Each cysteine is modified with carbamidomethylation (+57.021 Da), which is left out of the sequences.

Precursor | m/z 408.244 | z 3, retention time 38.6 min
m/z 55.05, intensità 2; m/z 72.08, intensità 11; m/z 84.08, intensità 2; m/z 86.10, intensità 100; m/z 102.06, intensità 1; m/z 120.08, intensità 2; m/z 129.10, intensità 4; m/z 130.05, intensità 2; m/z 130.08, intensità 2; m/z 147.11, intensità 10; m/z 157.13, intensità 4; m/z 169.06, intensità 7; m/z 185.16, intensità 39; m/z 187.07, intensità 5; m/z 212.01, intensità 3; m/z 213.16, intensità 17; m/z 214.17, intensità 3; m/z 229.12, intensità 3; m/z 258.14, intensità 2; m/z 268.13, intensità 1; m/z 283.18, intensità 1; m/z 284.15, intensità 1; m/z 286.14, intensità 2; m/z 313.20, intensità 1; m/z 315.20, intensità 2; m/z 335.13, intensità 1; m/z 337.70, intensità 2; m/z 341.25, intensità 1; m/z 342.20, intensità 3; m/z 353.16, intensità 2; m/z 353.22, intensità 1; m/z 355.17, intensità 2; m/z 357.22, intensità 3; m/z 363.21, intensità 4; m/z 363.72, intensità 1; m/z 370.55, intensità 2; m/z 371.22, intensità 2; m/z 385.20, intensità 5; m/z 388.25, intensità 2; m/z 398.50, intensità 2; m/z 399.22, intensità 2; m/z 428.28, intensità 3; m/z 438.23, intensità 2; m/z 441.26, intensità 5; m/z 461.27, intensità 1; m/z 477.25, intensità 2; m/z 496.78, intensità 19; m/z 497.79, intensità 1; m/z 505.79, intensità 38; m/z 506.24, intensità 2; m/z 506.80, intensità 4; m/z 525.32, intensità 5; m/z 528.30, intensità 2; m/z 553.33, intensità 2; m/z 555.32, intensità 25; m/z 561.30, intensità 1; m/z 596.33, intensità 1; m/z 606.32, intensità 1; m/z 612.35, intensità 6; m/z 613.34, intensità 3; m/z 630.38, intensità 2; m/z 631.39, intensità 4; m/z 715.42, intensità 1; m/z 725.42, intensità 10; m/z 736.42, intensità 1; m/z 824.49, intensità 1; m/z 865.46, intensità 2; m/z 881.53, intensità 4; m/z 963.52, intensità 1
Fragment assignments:
147.11 y(1)
388.25 y(3)
525.32 y(4)
612.35 y(5)
725.42 y(6)
363.21 y(6)++
824.49 y(7)
881.53 y(8)
441.26 y(8)++
505.79 y(9)++
555.32 y(10)++
370.55 y(10)+++
213.16 b(2)
399.22 b(4)
963.52 b(9)
130.08 y(1)-NH3
496.78 y(9)-H2O++
185.16 a(2)
229.12 int(VE)
286.14 int(VEG)
353.16 int(SHQ)
385.20 int(VEGV)
72.08 immonium V
84.08 immonium K-NH3
86.10 immonium L/I
Top candidate: IVEGVLSHQLK, confident
Modified residues: none
Formula: C55H95N15O16
Monoisotopic mass: 1221.7081 Da
Intensity explained: 77%
Measured neutral mass: 1221.710 Da

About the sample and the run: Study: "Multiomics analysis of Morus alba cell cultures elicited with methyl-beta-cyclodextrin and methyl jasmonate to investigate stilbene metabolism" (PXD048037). Organism of origin: Morus alba. Enzyme used for proteolysis: trypsin. MS instrument: 6550 iFunnel Q-TOF LC/MS | fragmentation: CID.